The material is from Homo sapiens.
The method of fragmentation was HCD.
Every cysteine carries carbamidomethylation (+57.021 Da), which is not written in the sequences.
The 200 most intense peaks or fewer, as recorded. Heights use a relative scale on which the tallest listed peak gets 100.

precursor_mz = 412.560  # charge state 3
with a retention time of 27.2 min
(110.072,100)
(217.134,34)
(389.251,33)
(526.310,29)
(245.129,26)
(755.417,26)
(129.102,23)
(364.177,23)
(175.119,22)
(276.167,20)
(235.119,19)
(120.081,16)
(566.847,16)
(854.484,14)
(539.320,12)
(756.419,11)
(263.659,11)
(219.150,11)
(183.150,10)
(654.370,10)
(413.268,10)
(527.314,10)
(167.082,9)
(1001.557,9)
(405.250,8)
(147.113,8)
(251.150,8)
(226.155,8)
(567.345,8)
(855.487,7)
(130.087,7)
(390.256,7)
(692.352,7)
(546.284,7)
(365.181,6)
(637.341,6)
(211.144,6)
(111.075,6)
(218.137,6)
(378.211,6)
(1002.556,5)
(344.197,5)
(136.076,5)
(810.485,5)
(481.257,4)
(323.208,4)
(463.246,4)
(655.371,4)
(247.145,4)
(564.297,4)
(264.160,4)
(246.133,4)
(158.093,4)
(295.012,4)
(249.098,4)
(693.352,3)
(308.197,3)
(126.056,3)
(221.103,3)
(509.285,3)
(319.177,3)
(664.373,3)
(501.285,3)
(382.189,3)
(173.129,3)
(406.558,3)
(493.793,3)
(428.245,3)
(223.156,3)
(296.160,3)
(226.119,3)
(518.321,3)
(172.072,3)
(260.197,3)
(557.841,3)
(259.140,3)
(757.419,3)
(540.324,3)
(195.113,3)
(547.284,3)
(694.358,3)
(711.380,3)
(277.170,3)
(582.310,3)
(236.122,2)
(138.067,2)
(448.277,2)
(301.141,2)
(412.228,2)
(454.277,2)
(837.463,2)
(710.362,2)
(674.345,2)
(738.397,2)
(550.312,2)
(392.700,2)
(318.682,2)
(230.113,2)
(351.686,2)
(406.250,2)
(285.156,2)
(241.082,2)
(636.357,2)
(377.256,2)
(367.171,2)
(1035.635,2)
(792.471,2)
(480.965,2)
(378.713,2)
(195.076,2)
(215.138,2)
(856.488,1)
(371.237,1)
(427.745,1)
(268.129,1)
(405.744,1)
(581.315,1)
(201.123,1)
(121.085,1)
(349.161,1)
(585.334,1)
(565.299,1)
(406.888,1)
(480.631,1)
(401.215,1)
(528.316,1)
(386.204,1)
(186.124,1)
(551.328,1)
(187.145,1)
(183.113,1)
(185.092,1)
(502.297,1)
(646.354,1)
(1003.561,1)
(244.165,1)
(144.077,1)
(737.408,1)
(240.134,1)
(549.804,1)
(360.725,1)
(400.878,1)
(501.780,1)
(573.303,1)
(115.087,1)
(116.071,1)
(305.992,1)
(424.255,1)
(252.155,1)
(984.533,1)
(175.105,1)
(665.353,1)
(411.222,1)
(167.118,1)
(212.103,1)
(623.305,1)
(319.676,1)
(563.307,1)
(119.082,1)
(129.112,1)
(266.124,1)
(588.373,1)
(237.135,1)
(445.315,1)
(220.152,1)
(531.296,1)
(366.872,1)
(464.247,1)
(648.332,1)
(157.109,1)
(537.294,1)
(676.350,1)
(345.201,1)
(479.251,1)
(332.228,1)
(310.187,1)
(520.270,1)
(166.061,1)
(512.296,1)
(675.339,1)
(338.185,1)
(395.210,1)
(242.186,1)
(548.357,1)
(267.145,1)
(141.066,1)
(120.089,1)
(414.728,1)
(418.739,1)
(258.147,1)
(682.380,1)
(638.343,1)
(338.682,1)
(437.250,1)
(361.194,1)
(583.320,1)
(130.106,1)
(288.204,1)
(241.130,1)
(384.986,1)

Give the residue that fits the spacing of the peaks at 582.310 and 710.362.
The step is 128.052; glutamine (Q) has residue mass 128.059 and matches it.

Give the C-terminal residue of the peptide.
R, that is, arginine.

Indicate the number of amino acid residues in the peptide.
The peptide is 10 residues long.

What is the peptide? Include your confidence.
HPFVTQHLTR
Confidence: near certain
Could also be: none

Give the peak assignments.
mz,ion
175.12,y1
276.17,y2
389.25,y3
526.31,y4
263.66,y4++
654.37,y5
755.42,y6
378.21,y6++
854.48,y7
427.75,y7++
1001.56,y8
501.29,y8++
549.80,y9++
366.87,y9+++
235.12,b2
382.19,b3
481.26,b4
241.13,b4++
582.31,b5
710.36,b6
157.11,y1-H2O
158.09,y1-NH3
259.14,y2-NH3
371.24,y3-H2O
186.12,y3-H2O++
509.29,y4-NH3
636.36,y5-H2O
637.34,y5-NH3
318.68,y5-H2O++
319.18,y5-NH3++
737.41,y6-H2O
738.40,y6-NH3
837.46,y7-NH3
418.74,y7-H2O++
984.53,y8-NH3
364.18,b3-H2O
463.25,b4-H2O
564.30,b5-H2O
692.35,b6-H2O
406.56,precursor-H2O+++
173.13,internal VT-CO
183.11,internal VT-H2O
187.15,internal LT-CO
201.12,internal VT
212.10,internal TQ-H2O
215.14,internal LT
217.13,internal PF-CO
219.15,internal FV-CO
223.16,internal HL-CO
230.11,internal TQ
245.13,internal PF
247.15,internal FV
251.15,internal HL
266.12,internal QH
344.20,internal PFV
349.16,internal TQH-H2O
367.17,internal TQH
573.30,internal PFVTQ
110.07,H immonium
120.08,F immonium
129.11,R immonium
111.08,H immonium isotope
121.09,F immonium isotope
218.14,internal PF-CO isotope
220.15,internal FV-CO isotope
236.12,b2 isotope
246.13,internal PF isotope
252.16,internal HL isotope
264.16,y4++ isotope
277.17,y2 isotope
319.68,y5-NH3++ isotope
345.20,internal PFV isotope
365.18,b3-H2O isotope
378.71,y6++ isotope
390.26,y3 isotope
464.25,b4-H2O isotope
527.31,y4 isotope
528.32,y4 2nd isotope
565.30,b5-H2O isotope
638.34,y5-NH3 isotope
655.37,y5 isotope
693.35,b6-H2O isotope
694.36,b6-H2O 2nd isotope
756.42,y6 isotope
757.42,y6 2nd isotope
855.49,y7 isotope
856.49,y7 2nd isotope
1002.56,y8 isotope
1003.56,y8 2nd isotope